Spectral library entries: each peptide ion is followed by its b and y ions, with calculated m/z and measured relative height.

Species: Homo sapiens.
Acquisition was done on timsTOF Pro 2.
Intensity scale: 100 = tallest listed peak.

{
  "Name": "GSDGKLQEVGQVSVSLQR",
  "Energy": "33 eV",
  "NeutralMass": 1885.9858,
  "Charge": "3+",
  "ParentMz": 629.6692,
  "mz": [343.6770, 394.7349, 408.1983, 416.2616, 445.2041, 457.7325, 486.2433, 487.2749, 503.2936, 550.2726, 558.2882, 599.8068, 601.3304, 602.3621, 686.3468, 689.3940, 788.4625, 815.3893, 914.4578, 916.5211, 971.4792, 973.5425, 1099.5378, 1198.6062, 1442.7961],
  "intensity": [14, 7, 12, 12, 7, 13, 25, 16, 62, 7, 19, 16, 9, 51, 3, 100, 48, 21, 11, 16, 11, 21, 15, 14, 7],
  "ann": ["b7++", "y7++", "b8++", "y3", "b5", "b9++", "b10++", "y9++", "y4", "b11++", "b6", "b12++", "y11++", "y5", "b7", "y6", "y7", "b8", "b9", "y8", "b10", "y9", "b11", "b12", "y13"]
}

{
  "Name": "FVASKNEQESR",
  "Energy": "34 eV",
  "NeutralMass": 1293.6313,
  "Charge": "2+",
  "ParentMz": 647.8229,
  "mz": [519.2521, 648.2947, 762.3376, 977.4647, 1048.5018, 1147.5702],
  "intensity": [17, 33, 72, 100, 14, 32],
  "ann": ["y4", "y5", "y6", "y8", "y9", "y10"]
}

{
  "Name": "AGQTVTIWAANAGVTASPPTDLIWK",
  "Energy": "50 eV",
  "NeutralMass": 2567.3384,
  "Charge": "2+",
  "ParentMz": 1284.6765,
  "mz": [333.1921, 358.1721, 446.2762, 457.2405, 558.2882, 671.3723, 775.4349, 857.4516, 928.4887, 969.5404, 999.5258, 1056.5724, 1113.5687, 1127.6095, 1184.6058, 1228.6572, 1241.6273, 1327.7256, 1340.6957, 1384.7471, 1455.7842, 1569.8271, 1599.8125, 1640.8643],
  "intensity": [96, 69, 93, 29, 31, 100, 87, 58, 51, 87, 53, 47, 82, 76, 87, 78, 33, 53, 82, 24, 84, 53, 67, 22],
  "ann": ["y2", "b4", "y3", "b5", "b6", "b7", "y6", "b8", "b9", "y8", "b10", "y9", "b11", "y10", "b12", "y11", "b13", "y12", "b14", "y13", "y14", "y15", "b17", "y16"]
}

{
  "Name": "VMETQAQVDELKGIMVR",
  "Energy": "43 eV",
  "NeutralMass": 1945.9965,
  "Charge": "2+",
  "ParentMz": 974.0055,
  "mz": [405.2278, 575.3334, 660.3021, 788.3607, 887.4291, 945.5550, 1060.5819, 1244.5828, 1287.7090],
  "intensity": [43, 77, 44, 80, 49, 16, 100, 44, 18],
  "ann": ["y3", "y5", "b6", "b7", "b8", "y8", "y9", "b11", "y11"]
}

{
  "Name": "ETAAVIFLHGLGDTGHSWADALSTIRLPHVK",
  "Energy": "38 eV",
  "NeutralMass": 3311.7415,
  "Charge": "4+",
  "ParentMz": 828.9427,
  "mz": [302.1347, 373.1718, 472.2402, 480.2929, 585.3243, 617.8851, 710.9172, 847.4728, 853.9285, 995.0369, 1039.5571, 1050.6418, 1081.0610, 1137.6031, 1166.1139, 1324.6896],
  "intensity": [40, 74, 30, 35, 11, 54, 68, 100, 41, 11, 33, 23, 55, 35, 44, 37],
  "ann": ["b3", "b4", "b5", "y4", "b6", "y11++", "y13++", "y15++", "b17++", "y18++", "b10", "y9", "y20++", "y21++", "y22++", "b13"]
}

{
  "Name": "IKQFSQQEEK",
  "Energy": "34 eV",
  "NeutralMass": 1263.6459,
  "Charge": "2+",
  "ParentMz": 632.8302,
  "mz": [276.1554, 370.2449, 405.1980, 517.3133, 533.2566, 604.3453, 661.3151, 748.3472, 895.4156, 1023.4742],
  "intensity": [35, 15, 53, 27, 65, 56, 15, 80, 76, 100],
  "ann": ["y2", "b3", "y3", "b4", "y4", "b5", "y5", "y6", "y7", "y8"]
}

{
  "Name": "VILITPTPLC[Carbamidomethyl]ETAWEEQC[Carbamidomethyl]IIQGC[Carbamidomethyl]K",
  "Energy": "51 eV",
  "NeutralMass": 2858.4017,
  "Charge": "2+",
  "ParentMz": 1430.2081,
  "mz": [326.2438, 364.1649, 439.3279, 492.2235, 540.3755, 637.4283, 738.4760, 1006.4808, 1108.6434, 1135.5234, 1264.5660, 1450.6454],
  "intensity": [78, 62, 67, 36, 40, 79, 54, 17, 24, 100, 90, 16],
  "ann": ["b3", "y3", "b4", "y4", "b5", "b6", "b7", "y8", "b10", "y9", "y10", "y11"]
}

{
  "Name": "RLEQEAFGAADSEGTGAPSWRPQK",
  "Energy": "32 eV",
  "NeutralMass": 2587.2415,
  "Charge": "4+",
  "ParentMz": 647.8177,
  "mz": [264.1505, 328.6718, 372.2242, 399.2350, 437.7245, 449.7483, 501.7538, 513.7776, 527.2936, 528.3253, 537.2723, 592.8122, 656.3362, 657.3335, 700.8495, 714.4045, 727.3734, 758.3630, 793.8815, 801.4366, 857.9108, 874.4418, 898.4894, 931.4450, 931.4632, 969.5265, 1002.5003, 1026.5480, 1073.5375, 1127.5956, 1184.6171, 1188.5643, 1515.7186],
  "intensity": [32, 67, 18, 46, 59, 70, 19, 28, 19, 10, 10, 30, 91, 30, 26, 32, 100, 62, 18, 8, 43, 18, 32, 33, 19, 19, 44, 31, 48, 38, 18, 25, 22],
  "ann": ["b4++", "b5++", "y3", "b3", "b7++", "y7++", "b9++", "y9++", "b4", "y4", "b10++", "y11++", "b5", "y12++", "y13++", "y5", "b6", "y14++", "y15++", "y6", "y17++", "b7", "y7", "y18++", "b8", "y8", "b9", "y9", "b10", "y10", "y11", "b11", "y14"]
}

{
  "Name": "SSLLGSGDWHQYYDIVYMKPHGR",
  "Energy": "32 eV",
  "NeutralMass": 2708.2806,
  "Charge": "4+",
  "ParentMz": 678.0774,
  "mz": [288.1554, 297.6772, 401.2395, 444.7291, 466.2521, 494.2633, 550.8053, 594.3470, 689.8505, 717.3414, 725.3875, 747.8361, 771.3821, 835.4114, 888.4509, 903.9409, 987.5193, 1054.4940, 1155.0315, 1215.6302, 1239.5809, 1378.6936],
  "intensity": [51, 40, 8, 26, 100, 35, 61, 44, 48, 7, 26, 19, 29, 16, 36, 30, 8, 50, 41, 7, 7, 25],
  "ann": ["b3", "y5++", "b4", "y7++", "y4", "y8++", "y9++", "y5", "y11++", "b8", "y6", "b13++", "y12++", "y13++", "y7", "y14++", "y8", "y16++", "y19++", "y10", "b21++", "y11"]
}

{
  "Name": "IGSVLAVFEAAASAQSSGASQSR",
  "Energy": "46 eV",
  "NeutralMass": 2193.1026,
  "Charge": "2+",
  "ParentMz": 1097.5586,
  "mz": [640.4028, 779.3642, 1065.4919, 1136.5291, 1278.6033, 1407.6459],
  "intensity": [42, 100, 49, 44, 47, 93],
  "ann": ["b7", "y8", "y11", "y12", "y14", "y15"]
}

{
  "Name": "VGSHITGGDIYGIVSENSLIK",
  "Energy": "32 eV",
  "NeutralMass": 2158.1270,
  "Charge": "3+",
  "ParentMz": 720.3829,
  "mz": [412.6985, 445.2531, 494.2722, 530.3058, 550.7722, 574.3559, 579.2829, 595.3198, 611.8375, 635.8250, 652.3413, 703.3985, 790.4305, 824.3897, 889.4989, 937.4738, 1002.5830, 1059.6045, 1157.5586, 1222.6677, 1270.6426],
  "intensity": [42, 78, 21, 26, 62, 40, 55, 21, 29, 43, 38, 60, 100, 56, 39, 25, 44, 9, 35, 38, 21],
  "ann": ["b9++", "y8++", "b5", "y10++", "b11++", "y5", "b12++", "b6", "y11++", "b13++", "b7", "y6", "y7", "b9", "y8", "b10", "y9", "y10", "b12", "y11", "b13"]
}

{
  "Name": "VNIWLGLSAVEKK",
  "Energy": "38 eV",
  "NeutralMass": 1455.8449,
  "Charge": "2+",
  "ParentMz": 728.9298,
  "mz": [214.1186, 275.2078, 327.2027, 404.2504, 503.3188, 513.2820, 574.3559, 626.3661, 661.3879, 683.3875, 774.4720, 796.4716, 831.4935, 944.5775, 1130.6569, 1243.7408, 1357.7838],
  "intensity": [60, 9, 100, 69, 15, 22, 36, 25, 25, 4, 26, 9, 78, 18, 26, 11, 4],
  "ann": ["b2", "y2", "b3", "y3", "y4", "b4", "y5", "b5", "y6", "b6", "y7", "b7", "y8", "y9", "y10", "y11", "y12"]
}

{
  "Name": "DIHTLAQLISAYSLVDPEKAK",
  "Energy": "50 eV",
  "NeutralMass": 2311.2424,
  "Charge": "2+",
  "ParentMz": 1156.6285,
  "mz": [366.1772, 467.2249, 572.3402, 580.3090, 651.3461, 687.3672, 779.4046, 786.4356, 892.4887, 899.5197, 1005.5728, 1092.6047, 1149.6150, 1163.6418, 1220.6521, 1307.6842, 1326.7052, 1533.8523, 1625.8898, 1661.9109],
  "intensity": [33, 53, 74, 54, 69, 33, 80, 30, 16, 86, 19, 31, 16, 49, 100, 30, 14, 61, 40, 14],
  "ann": ["b3", "b4", "y5", "b5", "b6", "y6", "b7", "y7", "b8", "y8", "b9", "b10", "y10", "b11", "y11", "y12", "b12", "y14", "b15", "y15"]
}